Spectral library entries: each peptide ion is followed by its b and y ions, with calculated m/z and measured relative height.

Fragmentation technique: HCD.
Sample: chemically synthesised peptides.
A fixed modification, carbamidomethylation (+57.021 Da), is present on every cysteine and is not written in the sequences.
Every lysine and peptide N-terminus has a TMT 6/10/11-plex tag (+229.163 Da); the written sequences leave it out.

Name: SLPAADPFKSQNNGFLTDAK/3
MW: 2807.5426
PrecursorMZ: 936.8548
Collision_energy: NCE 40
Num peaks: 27
317.202 999 b1
376.276 270 y1
430.286 609 b2
447.313 699 y2
527.339 40 b3
562.340 140 y3
598.376 150 b4
663.387 170 y4
669.413 90 b5
693.413 40 b9(2+)
736.929 20 b10(2+)
776.472 130 y5
784.440 619 b6
857.980 20 b12(2+)
891.002 30 y12(2+)
915.002 10 b13(2+)
923.540 50 y6
943.512 30 b14(2+)
980.561 90 y7
1013.062 190 y14(2+)
1028.561 30 b8
1094.604 60 y8
1181.626 20 b18(2+)
1190.139 30 y18(2+)
1208.647 70 y9
1336.706 30 y10
1423.738 60 y11

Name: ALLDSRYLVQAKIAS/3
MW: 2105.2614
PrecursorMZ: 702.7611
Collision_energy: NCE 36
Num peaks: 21
301.207 130 b1
414.291 100 b2
443.271 60 b6(2+)
524.803 10 b7(2+)
527.375 50 b3
581.345 20 b8(2+)
642.402 669 b4
647.429 40 y4
689.424 50 y10(2+)
694.909 30 b10(2+)
718.466 60 y5
729.434 20 b5
730.427 20 b11(2+)
732.940 999 y11(2+)
790.454 20 y12(2+)
846.525 60 y6
846.996 20 y13(2+)
903.538 50 y14(2+)
945.593 30 y7
1058.677 20 y8
1221.740 20 y9

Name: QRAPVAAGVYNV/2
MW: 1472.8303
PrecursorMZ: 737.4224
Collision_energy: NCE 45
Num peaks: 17
118.086 40 y1
232.129 190 y2
358.229 200 b1
395.193 10 y3
426.766 490 b6(2+)
462.285 440 b7(2+)
490.796 999 b8(2+)
514.330 240 b2
540.330 230 b9(2+)
585.367 70 b3
621.861 10 b10(2+)
682.420 10 b4
781.488 50 b5
852.525 90 b6
923.562 60 b7
980.584 380 b8
1079.652 40 b9

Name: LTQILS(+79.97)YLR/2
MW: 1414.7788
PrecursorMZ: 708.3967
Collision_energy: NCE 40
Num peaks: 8
175.119 999 y1
288.203 90 y2
343.254 649 b1
444.302 250 b2
451.266 170 y3
572.361 699 b3
685.445 579 b4
798.529 120 b5

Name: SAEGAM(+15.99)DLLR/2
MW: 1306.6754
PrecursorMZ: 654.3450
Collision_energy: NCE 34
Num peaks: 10
175.119 729 y1
288.203 80 y2
317.202 290 b1
388.239 150 b2
401.287 999 y3
516.314 60 y4
517.282 230 b3
574.303 100 b4
791.408 60 y7
907.403 180 b7

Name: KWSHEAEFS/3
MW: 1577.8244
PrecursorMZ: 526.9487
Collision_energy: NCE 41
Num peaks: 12
106.050 100 y1
253.118 130 y2
294.218 70 b1(2+)
387.257 160 b2(2+)
430.773 799 b3(2+)
499.303 999 b4(2+)
563.824 609 b5(2+)
587.428 70 b1
599.343 180 b6(2+)
663.864 60 b7(2+)
773.507 20 b2
860.539 50 b3

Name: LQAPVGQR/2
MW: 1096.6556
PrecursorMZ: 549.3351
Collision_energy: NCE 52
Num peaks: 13
175.119 899 y1
303.178 50 y2
314.182 50 y6(2+)
343.254 589 b1
360.199 120 y3
378.212 20 y7(2+)
459.267 50 y4
471.313 999 b2
542.350 709 b3
556.320 200 y5
627.357 90 y6
639.403 50 b4
755.416 30 y7

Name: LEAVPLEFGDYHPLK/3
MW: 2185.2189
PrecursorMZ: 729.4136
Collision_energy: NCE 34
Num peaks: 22
293.710 60 y3(2+)
343.254 40 b1
362.239 100 y4(2+)
376.276 200 y1
443.771 50 y5(2+)
472.297 60 b2
489.360 90 y2
529.795 20 y7(2+)
543.334 130 b3
586.413 999 y3
603.329 40 y8(2+)
642.402 490 b4
739.455 10 b5
772.919 50 y11(2+)
800.914 50 b12(2+)
852.539 50 b6
886.535 10 y5
981.582 60 b7
1058.583 10 y7
1128.650 10 b8
1300.699 50 b10
1463.762 20 b11

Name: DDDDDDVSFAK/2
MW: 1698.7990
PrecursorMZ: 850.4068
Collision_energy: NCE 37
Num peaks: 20
345.197 250 b1
376.276 450 y1
447.313 330 y2
460.224 350 b2
575.251 410 b3
594.381 200 y3
681.413 320 y4
690.278 350 b4
780.482 280 y5
805.305 400 b5
895.509 150 y6
920.332 999 b6
1010.536 100 y7
1019.400 190 b7
1106.432 180 b8
1125.562 80 y8
1240.589 50 y9
1253.501 80 b9
1324.538 70 b10
1355.616 40 y10

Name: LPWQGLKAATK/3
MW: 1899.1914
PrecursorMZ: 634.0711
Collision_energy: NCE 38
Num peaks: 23
343.254 749 b1
376.276 90 y1
440.307 30 b2
477.323 80 y2
488.831 80 y5(2+)
545.373 40 y6(2+)
548.361 100 y3
573.884 150 y7(2+)
619.398 170 y4
626.386 30 b3
637.913 150 y8(2+)
641.408 90 b7(2+)
676.926 40 b8(2+)
712.445 20 b9(2+)
730.953 110 y9(2+)
754.445 40 b4
762.969 20 b10(2+)
779.479 999 y10(2+)
811.466 30 b5
924.550 20 b6
976.656 30 y5
1146.761 40 y7
1274.820 10 y8

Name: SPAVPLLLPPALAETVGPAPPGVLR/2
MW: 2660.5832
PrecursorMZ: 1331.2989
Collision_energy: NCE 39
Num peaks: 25
175.119 30 y1
288.203 10 y2
317.202 370 b1
414.255 20 b2
485.292 749 b3
541.346 10 y5
584.361 999 b4
638.398 110 y6
681.413 40 b5
794.497 200 b6
806.488 40 y8
821.470 110 y17(2+)
863.510 80 y9
907.581 270 b7
962.578 20 y10
1020.665 200 b8
1063.626 70 y11
1192.668 20 y12
1263.706 20 y13
1376.790 20 y14
1447.827 20 y15
1544.880 50 y16
1641.932 370 y17
1755.016 40 y18
1868.100 20 y19

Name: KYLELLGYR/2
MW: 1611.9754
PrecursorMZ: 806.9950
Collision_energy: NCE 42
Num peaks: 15
175.119 529 y1
338.182 80 y2
395.204 120 y3
496.813 999 b4(2+)
508.288 80 y4
553.355 290 b5(2+)
587.428 270 b1
609.897 100 b6(2+)
621.372 360 y5
638.407 110 b7(2+)
863.576 120 b3
992.618 320 b4
1026.562 100 y8
1105.702 70 b5
1218.786 40 b6